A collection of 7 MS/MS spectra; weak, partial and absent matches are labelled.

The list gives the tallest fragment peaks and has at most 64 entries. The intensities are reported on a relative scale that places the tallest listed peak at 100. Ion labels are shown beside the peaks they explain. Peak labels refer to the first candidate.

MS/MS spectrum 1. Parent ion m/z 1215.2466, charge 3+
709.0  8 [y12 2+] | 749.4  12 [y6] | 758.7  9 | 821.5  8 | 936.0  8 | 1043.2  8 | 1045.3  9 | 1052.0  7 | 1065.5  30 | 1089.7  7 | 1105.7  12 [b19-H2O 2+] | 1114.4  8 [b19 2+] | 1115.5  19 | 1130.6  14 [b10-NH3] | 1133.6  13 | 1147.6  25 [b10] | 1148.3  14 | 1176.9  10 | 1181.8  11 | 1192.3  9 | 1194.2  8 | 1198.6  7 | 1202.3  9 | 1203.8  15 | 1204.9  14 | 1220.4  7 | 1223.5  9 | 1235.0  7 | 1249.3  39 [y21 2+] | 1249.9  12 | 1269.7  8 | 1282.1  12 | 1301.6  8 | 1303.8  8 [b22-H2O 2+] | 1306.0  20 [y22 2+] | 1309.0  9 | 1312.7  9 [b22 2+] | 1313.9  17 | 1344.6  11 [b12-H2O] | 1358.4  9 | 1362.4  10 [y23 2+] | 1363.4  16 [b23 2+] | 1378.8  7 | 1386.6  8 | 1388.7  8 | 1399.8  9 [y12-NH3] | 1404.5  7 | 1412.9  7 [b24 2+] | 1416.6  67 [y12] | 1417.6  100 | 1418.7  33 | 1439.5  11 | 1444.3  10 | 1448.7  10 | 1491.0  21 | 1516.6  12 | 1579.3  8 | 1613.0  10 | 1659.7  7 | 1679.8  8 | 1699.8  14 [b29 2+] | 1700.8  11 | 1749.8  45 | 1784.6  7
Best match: ENLANDTYLLSQMDNDQYVPIWTVANFNQVK
How sure: 90%

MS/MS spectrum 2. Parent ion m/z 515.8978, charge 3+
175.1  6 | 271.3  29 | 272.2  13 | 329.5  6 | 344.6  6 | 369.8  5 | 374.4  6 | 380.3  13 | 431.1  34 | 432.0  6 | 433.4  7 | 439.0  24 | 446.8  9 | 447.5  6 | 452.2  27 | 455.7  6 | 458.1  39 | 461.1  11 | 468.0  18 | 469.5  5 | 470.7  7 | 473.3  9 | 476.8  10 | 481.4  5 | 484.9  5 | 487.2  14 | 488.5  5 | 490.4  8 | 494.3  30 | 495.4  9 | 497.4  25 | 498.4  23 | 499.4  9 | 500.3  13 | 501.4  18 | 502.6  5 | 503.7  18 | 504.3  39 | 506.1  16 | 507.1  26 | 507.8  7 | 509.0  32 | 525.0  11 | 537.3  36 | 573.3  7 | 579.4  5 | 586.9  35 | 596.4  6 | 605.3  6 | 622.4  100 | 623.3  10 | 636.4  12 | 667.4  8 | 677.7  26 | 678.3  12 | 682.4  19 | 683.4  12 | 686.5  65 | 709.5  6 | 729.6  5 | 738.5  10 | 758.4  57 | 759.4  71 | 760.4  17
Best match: none found

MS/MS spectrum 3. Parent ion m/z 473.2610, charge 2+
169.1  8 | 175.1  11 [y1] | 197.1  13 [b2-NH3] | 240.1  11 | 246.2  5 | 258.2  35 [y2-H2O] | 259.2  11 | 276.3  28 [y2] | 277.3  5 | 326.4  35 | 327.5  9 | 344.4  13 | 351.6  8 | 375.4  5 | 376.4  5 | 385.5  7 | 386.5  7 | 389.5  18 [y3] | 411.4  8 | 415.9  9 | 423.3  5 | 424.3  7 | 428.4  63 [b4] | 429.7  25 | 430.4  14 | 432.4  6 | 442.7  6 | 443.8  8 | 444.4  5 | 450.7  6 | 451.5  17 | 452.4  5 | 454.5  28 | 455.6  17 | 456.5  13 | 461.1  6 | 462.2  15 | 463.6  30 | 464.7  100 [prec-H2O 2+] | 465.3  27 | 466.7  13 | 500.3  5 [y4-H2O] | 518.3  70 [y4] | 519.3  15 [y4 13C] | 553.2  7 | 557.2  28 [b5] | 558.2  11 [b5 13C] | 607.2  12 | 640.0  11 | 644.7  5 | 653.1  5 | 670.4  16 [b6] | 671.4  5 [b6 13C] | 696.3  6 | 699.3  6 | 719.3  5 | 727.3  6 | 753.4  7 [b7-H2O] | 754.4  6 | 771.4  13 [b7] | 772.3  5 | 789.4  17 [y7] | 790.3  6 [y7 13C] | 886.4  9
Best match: RGVDEITR
How sure: 80%

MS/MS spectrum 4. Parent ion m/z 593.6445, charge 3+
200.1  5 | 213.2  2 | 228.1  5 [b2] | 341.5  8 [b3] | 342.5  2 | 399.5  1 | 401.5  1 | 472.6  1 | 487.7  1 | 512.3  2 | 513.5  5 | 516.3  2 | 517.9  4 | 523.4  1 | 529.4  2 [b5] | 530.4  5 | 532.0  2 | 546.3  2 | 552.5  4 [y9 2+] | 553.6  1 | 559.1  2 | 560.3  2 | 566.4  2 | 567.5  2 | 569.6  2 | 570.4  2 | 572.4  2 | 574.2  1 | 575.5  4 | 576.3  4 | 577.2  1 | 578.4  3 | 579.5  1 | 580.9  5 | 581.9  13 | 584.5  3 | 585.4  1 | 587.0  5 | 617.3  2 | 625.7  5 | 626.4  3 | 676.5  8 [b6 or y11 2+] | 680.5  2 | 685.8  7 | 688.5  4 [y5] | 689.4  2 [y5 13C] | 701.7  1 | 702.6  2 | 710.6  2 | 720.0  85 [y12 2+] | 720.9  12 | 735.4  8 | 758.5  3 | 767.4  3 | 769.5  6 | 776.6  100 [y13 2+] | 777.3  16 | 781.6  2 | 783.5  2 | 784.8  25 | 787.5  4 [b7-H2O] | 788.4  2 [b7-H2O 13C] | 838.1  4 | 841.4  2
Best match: NLISTFEQSARPIM(+15.99)R
How sure: 90%

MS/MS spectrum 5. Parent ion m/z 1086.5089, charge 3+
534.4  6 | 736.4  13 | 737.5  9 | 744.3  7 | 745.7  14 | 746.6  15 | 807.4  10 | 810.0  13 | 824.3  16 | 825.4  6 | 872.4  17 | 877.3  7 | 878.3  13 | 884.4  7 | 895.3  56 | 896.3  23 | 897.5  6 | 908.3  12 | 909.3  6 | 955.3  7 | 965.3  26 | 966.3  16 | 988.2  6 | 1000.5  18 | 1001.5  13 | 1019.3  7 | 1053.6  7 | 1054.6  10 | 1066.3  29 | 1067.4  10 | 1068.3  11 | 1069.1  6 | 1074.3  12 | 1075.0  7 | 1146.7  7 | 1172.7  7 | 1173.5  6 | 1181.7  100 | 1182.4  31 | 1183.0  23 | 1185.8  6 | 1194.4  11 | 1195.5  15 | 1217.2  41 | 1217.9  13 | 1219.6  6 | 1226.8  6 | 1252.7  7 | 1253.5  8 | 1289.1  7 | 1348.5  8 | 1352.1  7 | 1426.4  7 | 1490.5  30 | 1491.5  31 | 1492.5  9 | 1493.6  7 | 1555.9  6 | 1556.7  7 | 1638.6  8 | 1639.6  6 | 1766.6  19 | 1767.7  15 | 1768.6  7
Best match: none found

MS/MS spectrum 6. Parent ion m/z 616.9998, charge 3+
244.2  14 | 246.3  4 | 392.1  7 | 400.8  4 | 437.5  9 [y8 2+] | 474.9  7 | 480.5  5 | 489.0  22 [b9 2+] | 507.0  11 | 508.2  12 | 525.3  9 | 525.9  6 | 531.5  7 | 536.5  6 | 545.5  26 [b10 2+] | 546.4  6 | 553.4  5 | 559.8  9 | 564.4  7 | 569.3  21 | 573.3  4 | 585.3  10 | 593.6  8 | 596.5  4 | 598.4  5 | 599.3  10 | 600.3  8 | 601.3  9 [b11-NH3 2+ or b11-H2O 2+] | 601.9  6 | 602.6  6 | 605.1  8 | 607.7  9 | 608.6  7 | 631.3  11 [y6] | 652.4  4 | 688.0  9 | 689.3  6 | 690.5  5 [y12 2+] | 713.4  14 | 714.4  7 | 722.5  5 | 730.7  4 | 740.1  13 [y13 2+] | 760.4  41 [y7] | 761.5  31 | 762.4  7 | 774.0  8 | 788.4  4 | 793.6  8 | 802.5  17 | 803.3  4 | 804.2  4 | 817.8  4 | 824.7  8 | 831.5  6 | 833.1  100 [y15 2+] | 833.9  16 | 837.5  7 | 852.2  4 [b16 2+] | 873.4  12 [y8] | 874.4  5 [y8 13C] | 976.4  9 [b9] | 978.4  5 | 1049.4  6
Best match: ALGEVHQQLIESNPVSK
How sure: 95%

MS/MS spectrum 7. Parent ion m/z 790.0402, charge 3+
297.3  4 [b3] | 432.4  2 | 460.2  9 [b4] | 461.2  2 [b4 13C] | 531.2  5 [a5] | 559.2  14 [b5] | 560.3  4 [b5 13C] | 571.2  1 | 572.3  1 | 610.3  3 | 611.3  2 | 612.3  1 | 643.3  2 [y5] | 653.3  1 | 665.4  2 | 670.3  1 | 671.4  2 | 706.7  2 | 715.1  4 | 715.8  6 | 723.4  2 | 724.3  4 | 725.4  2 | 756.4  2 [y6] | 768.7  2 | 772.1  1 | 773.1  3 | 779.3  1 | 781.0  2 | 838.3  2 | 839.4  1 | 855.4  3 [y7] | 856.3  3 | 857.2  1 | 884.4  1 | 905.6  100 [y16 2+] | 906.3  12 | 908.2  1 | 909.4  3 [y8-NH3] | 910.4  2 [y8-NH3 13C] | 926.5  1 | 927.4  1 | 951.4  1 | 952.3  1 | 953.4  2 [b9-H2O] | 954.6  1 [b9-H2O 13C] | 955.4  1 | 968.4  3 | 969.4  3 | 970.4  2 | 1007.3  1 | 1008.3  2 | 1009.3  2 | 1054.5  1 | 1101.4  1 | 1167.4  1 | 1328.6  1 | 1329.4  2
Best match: (-17.03)-QGQYVPMAIEDQVAVIYC(+45.99)GVR
How sure: 90%

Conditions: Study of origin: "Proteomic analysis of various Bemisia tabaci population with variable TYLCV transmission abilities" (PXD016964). The sample derives from Bemisia tabaci. The proteins had been digested by trypsin. Mass spectrometer used: LTQ Orbitrap Velos. Expect fragment mass errors of up to 0.5 m/z.